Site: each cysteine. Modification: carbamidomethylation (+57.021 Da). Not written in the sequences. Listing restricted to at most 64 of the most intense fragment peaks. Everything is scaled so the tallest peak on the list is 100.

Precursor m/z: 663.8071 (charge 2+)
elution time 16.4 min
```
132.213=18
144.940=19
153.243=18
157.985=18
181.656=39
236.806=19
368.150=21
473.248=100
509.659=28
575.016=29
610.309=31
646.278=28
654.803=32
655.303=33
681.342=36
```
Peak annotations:
473.248  y4+
610.309  y5+ +H
681.342  y6+ +A
646.278  b6+
654.803  prec-H2O++
655.303  prec-NH3++
Possible sequences:
1. ETETNAAHPNSR - fairly confident
PTMs: none
Formula: C52H83N19O22
Error: +2.7 ppm
Matched intensity: 55%
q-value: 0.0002
From protein: Phosphoenolpyruvate carboxykinase [GTP] (pckG, P9WIH3)
Protein positions: 378-389
Observed mass: 1325.600 Da

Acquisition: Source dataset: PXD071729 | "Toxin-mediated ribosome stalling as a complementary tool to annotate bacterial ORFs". The sample was taken from Mycobacterium tuberculosis H37Rv. The peptides result from digestion with trypsin. These spectra were measured on Orbitrap Eclipse.